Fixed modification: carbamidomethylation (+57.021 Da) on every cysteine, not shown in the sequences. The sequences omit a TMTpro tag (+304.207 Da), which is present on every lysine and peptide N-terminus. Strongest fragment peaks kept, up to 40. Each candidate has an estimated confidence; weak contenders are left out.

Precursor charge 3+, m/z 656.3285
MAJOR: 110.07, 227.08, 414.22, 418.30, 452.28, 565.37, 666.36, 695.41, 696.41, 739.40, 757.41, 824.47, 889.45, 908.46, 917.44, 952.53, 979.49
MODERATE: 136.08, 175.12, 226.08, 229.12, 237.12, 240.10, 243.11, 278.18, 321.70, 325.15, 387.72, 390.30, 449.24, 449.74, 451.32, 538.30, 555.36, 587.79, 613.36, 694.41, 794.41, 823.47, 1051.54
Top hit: IHSDCAANQQVTYR, probability 99%
Modifications: only the fixed ones | Bonds covered: 11 of 13 | From protein: Desmoglein-1 (DSG1, Q02413) | Organism: Homo sapiens | Order not shown by the fragments: V11-Y13
Ions assigned: 757.41 = b4, 110.07 = imm. H, 418.30 = b1, 917.44 = b5, 908.46 = y7, 979.49 = y8, 889.45 = a5, 739.40 = b4-H2O, 666.36 = y5, 278.18 = b2 2+, 136.08 = imm. Y, 321.70 = b3 2+, 175.12 = y1, 555.36 = b2, 243.11 = int NQ, 794.41 = y6, 390.30 = a1, 538.30 = y4

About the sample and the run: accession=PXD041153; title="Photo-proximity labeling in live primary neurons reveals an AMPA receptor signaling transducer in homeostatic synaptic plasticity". The specimen is from Rattus norvegicus. Recorded for this sample: material: primary neurons. The proteins had been digested by trypsin. Instrument for these spectra: Orbitrap Exploris 480. Peaks come from MaxQuant's processed lists, in which most multiply charged fragments are given as 1+.